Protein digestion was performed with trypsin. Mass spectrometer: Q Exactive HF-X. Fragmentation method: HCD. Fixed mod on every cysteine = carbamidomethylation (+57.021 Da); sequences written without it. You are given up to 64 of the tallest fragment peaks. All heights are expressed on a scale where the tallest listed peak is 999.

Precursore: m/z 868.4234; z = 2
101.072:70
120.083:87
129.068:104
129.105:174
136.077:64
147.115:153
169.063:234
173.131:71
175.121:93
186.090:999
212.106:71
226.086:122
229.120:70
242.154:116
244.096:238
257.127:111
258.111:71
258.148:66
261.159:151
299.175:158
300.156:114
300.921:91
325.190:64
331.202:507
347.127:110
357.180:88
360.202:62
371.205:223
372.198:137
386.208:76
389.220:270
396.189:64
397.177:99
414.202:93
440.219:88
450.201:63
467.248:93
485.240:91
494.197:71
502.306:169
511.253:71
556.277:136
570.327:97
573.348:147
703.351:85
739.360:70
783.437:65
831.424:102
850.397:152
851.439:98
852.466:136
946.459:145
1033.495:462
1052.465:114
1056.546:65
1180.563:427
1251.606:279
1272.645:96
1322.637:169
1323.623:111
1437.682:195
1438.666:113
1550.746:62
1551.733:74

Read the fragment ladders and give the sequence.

From precursor m/z 868.4234 and charge 2+, the neutral mass comes to 1734.832 Da.

y series from the C-terminal end, starting value H2O + H+ (19.018):
y1 147.115: +128.097 = K
y2 261.159: +114.044 = N
y3 389.220: +128.061 = Q
y4 502.306: +113.086 = L/I
y5 573.348: +71.042 = A
y7 831.424: +258.076 = a gap consistent with E + E
y8 946.459: +115.035 = D
y9 1033.495: +87.036 = S
y10 1180.563: +147.068 = F
y11 1251.606: +71.043 = A
y12 1322.637: +71.031 = A
y13 1437.682: +115.045 = D
From the last y ion to the whole peptide (MH+): 298.16 = an unassigned stretch

Take a proton (1.007) as the start and read the b series from the N-terminus:
b2 186.090: +185.083 = a mass that would fit A + N, or G + Q
b3 299.175: +113.085 = L/I
b4 414.202: +115.027 = D
b5 485.240: +71.038 = A
b6 556.277: +71.037 = A
b7 703.351: +147.074 = F

Partial sequence: (185.083 Da)LDAAFSD(258.076 Da)ALQNK. L = Leu or Ile.

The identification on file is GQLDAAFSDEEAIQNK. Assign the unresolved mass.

185.083: GQ, 185.080 by calculation
258.076: EE, 258.085 by calculation
The peptide's calculated mass is 1734.806 Da.

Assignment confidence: 99%
What each peak is:
b2	186.09
y9	1033.50
y10	1180.56
y11	1251.61
y3	389.22
b2-NH3	169.06
y13	1437.68
y1-H2O	129.11
y12	1322.64
y4	502.31
b3	299.18
y1	147.12
y2	261.16
y5	573.35
y8	946.46
y3-NH3	372.20
b6	556.28
QL internal	242.15
y7	831.42
b4-NH3	397.18
b4	414.20
b5	485.24
QLD internal	357.18
imm(F)	120.08
b7	703.35
a4	386.21
DAA internal	258.11
imm(Q)	101.07
LD internal	229.12
b4-H2O	396.19
y14	1550.75